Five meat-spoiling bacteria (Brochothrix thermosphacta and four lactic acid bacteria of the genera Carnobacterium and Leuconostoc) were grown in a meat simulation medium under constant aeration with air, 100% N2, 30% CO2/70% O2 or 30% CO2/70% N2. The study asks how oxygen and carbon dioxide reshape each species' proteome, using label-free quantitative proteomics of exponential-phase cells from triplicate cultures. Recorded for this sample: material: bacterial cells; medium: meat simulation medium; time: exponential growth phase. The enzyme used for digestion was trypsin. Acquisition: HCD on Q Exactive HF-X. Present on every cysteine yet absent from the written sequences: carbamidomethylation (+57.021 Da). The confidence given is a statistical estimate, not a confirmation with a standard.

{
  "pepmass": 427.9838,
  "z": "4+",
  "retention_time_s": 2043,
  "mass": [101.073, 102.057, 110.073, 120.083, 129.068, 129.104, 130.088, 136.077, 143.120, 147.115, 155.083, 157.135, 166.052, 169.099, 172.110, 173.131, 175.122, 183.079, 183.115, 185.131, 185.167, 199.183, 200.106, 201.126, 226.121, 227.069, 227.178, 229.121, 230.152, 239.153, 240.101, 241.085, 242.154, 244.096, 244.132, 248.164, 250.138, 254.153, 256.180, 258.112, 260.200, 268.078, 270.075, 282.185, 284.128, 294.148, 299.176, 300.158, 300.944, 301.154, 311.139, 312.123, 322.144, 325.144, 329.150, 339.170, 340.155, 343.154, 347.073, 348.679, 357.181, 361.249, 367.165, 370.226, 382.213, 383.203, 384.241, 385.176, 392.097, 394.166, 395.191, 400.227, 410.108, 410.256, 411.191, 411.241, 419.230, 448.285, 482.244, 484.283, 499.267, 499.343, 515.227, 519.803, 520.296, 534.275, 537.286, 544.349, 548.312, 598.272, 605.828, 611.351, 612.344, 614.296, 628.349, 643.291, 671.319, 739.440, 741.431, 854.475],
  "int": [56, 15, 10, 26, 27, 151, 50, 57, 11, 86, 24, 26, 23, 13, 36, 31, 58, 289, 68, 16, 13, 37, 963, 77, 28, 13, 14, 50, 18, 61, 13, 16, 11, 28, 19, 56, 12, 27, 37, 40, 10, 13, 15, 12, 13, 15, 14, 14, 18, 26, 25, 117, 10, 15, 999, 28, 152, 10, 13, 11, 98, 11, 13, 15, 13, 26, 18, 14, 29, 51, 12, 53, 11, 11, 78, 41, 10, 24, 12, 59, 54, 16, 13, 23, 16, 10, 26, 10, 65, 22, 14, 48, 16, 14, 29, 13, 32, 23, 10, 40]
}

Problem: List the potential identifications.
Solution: VRQDN(deam)GALDKYSITK - 0.99

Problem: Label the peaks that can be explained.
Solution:
m/z 147.115: y_1
m/z 248.164: y_2
m/z 361.249: y_3
m/z 448.285: y_4
m/z 611.351: y_5
m/z 739.440: y_6
m/z 370.226: y_6++
m/z 854.475: y_7
m/z 484.283: y_8++
m/z 519.803: y_9++
m/z 548.312: y_10++
m/z 605.828: y_11++
m/z 537.286: y_14+++
m/z 256.180: b_2
m/z 384.241: b_3
m/z 499.267: b_4
m/z 250.138: b_4++
m/z 614.296: b_5
m/z 671.319: b_6
m/z 129.104: y_1-H2O
m/z 130.088: y_1-NH3
m/z 230.152: y_2-H2O
m/z 419.230: y_7-NH3++
m/z 239.153: b_2-NH3
m/z 482.244: b_4-NH3
m/z 101.073: immonium Q
m/z 136.077: immonium Y

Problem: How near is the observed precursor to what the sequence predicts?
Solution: The calculated value is m/z 427.9771, and the resulting error is +15.7 ppm.

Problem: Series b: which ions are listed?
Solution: b2, b3, b4, b5 and b6.